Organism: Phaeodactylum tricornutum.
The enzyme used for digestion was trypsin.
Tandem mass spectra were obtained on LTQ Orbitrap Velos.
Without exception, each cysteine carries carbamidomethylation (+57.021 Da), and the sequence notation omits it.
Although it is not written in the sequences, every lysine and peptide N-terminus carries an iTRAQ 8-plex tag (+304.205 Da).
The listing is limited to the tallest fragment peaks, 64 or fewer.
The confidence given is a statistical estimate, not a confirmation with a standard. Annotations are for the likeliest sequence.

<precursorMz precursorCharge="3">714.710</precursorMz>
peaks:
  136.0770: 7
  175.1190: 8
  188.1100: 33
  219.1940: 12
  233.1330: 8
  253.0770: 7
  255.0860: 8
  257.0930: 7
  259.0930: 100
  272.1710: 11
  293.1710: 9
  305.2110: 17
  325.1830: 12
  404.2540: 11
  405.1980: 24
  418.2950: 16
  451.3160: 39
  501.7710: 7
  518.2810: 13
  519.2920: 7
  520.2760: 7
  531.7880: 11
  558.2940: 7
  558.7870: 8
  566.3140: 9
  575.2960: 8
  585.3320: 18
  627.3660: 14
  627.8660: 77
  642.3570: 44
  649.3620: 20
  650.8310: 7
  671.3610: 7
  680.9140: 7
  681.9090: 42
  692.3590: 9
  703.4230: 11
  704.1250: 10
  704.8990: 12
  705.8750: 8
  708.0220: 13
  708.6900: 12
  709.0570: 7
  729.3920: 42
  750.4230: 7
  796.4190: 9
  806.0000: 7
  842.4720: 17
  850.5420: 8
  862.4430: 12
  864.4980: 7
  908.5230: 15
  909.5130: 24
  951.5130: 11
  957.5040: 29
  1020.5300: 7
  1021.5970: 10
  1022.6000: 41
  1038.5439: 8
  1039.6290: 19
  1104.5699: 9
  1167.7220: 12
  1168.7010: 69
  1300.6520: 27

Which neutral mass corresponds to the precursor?
2141.108 Da, from (m/z − 1.00728) × 3.

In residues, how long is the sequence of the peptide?
Residues: 18.

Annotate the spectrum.
y1 (175.1190), y5 2+ (293.1710), whole tag (305.2110), b1 (418.2950), y5 (585.3320), y6 (642.3570), y7 (729.3920), y8 (842.4720), b6 (864.4980), b7 (951.5130), y9 (957.5040), b8-H2O (1020.5300), b8 (1038.5439), y10 (1104.5699), b10 (1300.6520)

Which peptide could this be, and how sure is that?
{"LFANGGSSFDLSGPVVDR": 0.99}

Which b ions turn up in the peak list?
b1, b6, b7, b8 and b10.

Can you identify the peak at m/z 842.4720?
m/z 842.4720 is labelled y8, which refers to the last 8 residues (LSGPVVDR), charge 1+.

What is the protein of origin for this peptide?
Xanthine dehydrogenase (PHATRDRAFT_15968, B7GAV1), residues 903 to 920.